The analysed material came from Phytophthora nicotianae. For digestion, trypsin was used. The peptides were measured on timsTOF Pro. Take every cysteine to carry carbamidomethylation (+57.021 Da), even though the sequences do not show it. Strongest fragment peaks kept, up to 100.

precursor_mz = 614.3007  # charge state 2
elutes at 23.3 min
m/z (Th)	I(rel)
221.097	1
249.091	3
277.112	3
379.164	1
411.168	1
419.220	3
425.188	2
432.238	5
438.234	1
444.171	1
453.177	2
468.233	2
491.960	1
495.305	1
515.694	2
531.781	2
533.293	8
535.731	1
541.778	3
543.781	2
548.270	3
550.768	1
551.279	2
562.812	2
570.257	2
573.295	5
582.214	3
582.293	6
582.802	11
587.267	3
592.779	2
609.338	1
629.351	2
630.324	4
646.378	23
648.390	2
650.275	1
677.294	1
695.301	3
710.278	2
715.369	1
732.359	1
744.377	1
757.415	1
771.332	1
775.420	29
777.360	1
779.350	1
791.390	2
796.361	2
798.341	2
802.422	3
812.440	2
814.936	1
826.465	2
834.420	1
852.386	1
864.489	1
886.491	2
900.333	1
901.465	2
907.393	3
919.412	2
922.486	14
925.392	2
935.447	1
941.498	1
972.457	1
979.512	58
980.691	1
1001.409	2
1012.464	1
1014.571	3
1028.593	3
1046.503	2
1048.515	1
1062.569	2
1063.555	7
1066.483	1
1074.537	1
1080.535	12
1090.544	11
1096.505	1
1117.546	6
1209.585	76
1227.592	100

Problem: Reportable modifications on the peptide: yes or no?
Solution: Yes, oxidation on M1.

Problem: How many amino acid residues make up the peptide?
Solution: 11 amino acid residues.

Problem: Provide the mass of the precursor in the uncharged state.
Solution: The value is 1226.587 Da, the product of (m/z − 1.00728) and 2.

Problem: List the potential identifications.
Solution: M(ox)TGFELTEGVK
ID confidence: firm, 99%

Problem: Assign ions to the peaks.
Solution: 221.097 = a2, 249.091 = b2, 425.188 = a4, 432.238 = y4, 453.177 = b4, 531.781 = y10-H2O²⁺, 533.293 = y5, 582.214 = b5, 629.351 = y6-NH3, 646.378 = y6, 677.294 = b6-H2O, 695.301 = b6, 732.359 = b7-CH4SO, 757.415 = y7-H2O, 775.420 = y7, 796.361 = b7, 907.393 = b8-H2O, 922.486 = y8, 925.392 = b8, 979.512 = y9, 1227.592 = parent

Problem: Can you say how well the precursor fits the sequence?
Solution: Taking 614.2999 as the calculated m/z, the error equals +1.3 ppm.

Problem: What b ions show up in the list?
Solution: b2, b4, b5, b6, b7 and b8.

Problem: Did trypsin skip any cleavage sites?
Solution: The peptide contains none.